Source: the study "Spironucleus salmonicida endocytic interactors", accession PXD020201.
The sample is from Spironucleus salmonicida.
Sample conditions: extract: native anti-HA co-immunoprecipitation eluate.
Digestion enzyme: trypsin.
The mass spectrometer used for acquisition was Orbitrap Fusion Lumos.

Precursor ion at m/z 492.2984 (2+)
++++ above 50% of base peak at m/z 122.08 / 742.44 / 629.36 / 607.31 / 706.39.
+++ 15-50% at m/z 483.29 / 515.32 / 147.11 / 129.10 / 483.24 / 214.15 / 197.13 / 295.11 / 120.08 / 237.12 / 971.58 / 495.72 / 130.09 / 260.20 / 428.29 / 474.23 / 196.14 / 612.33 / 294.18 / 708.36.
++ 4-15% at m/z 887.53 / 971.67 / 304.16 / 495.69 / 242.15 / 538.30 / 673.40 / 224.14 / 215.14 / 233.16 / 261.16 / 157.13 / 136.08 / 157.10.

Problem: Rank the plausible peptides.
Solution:
1. QLINSPAIK (confident)

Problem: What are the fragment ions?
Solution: 147.11: y(1); 260.20: y(2); 428.29: y(4); 515.32: y(5); 629.36: y(6); 742.44: y(7); 242.15: b(2); 129.10: y(1)-18; 130.09: y(1)-17; 612.33: y(6)-17; 224.14: b(2)-18; 538.30: b(5)-18; 706.39: b(7)-18; 214.15: a(2); 483.29: precursor-18^2+

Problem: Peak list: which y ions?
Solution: y1, y2, y4, y5, y6 and y7.